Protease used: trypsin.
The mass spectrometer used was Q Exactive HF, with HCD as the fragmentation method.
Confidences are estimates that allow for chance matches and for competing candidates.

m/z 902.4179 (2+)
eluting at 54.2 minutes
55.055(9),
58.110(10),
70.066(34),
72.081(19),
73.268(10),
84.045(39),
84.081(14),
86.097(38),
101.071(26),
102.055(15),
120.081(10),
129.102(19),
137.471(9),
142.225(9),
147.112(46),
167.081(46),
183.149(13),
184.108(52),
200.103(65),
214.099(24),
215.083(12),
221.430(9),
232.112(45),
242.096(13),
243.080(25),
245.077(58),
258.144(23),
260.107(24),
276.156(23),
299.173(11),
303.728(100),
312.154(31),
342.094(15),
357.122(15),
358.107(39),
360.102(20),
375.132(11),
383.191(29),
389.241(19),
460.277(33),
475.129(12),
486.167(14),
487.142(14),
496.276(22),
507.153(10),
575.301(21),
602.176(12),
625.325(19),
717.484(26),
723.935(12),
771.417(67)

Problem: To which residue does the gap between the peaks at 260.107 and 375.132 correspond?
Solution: Gap of 115.025 observed, consistent with residue mass 115.027 for aspartate (D).

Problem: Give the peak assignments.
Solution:
  147.112 y_1
  276.156 y_2
  389.241 y_3
  460.277 y_4
  575.301 y_5
  771.417 y_7
  260.107 b_2
  375.132 b_3
  129.102 y_1-H2O
  258.144 y_2-H2O
  242.096 b_2-H2O
  243.080 b_2-NH3
  357.122 b_3-H2O
  358.107 b_3-NH3
  486.167 b_4-H2O
  487.142 b_4-NH3
  602.176 b_5-NH3
  101.071 a_1
  232.112 a_2
  245.077 internal-DE
  312.154 internal-PVD
  342.094 internal-DED-H2O
  360.102 internal-DED
  383.191 internal-PVDA
  475.129 internal-DEDD
  496.276 internal-PVDAL
  70.066 Imm-P
  72.081 Imm-V
  84.045 Imm-E-H2O
  84.081 Imm-K-NH3
  86.097 Imm-L/I
  102.055 Imm-E

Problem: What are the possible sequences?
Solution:
  QMDEDDSVLPVDALEK (0.99)